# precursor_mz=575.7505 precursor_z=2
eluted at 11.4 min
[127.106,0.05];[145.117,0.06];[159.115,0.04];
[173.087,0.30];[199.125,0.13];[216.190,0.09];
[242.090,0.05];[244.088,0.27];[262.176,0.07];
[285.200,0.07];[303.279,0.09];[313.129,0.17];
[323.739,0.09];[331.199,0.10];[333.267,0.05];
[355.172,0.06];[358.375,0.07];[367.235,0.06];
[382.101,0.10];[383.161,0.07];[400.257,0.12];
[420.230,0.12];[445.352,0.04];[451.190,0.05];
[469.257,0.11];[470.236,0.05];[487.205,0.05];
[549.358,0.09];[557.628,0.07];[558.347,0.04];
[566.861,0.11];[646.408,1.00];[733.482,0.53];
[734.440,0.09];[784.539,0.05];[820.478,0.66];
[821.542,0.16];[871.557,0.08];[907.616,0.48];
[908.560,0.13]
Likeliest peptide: DGASSSPESASR - 60% or other - 40%
Marked peaks: no assignments

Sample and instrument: Sample details: run type: standard. Spectra were acquired by HCD fragmentation. The peptides are synthetic standards.